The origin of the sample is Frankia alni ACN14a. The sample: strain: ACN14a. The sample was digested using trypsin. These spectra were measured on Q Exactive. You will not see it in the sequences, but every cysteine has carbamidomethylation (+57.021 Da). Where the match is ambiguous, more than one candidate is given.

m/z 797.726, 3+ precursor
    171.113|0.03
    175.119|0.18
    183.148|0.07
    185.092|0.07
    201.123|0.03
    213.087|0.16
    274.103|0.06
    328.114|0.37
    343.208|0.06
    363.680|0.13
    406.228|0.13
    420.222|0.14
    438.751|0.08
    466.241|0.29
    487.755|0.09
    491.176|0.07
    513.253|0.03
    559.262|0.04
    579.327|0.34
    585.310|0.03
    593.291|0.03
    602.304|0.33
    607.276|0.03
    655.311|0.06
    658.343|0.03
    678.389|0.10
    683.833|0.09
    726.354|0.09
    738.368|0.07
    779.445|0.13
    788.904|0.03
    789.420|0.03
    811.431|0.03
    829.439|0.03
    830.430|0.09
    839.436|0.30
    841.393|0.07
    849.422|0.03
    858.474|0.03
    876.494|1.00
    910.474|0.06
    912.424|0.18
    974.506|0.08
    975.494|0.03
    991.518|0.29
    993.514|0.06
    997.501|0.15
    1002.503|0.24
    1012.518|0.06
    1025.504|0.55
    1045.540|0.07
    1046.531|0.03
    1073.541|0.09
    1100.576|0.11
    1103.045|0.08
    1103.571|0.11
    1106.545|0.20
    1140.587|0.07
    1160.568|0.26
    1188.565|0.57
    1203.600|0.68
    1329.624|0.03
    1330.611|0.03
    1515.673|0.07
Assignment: DAPGGTRGEALYPDDPTVIGAYR 0.99
PTMs: none
Molecular formula: C104H159N29O36
Monoisotopic mass: 2390.1503 Da
Taxon: Frankia alni
Labelled peaks: 171.113: internal-IG | 175.119: y(1) | 185.092: internal-PD-CO | 201.123: internal-TV | 213.087: internal-PD | 328.114: internal-PDD | 438.751: y(8)++ | 466.241: y(4) | 487.755: y(9)-NH3++ | 491.176: internal-YPDD | 513.253: b(11)++ | 579.327: y(5) | 593.291: y(11)-H2O++ | 602.304: y(11)++ | 655.311: b(7) | 678.389: y(6) | 683.833: y(12)++ | 779.445: y(7) | 841.393: b(9) | 858.474: y(8)-H2O | 876.494: y(8) | 912.424: b(10) | 974.506: y(9)-NH3 | 991.518: y(9) | 997.501: y(18)++ | 1025.504: b(11) | 1103.045: y(21)++ | 1106.545: y(10) | 1160.568: a(12) | 1188.565: b(12) | 1203.600: y(11) | 1515.673: b(15)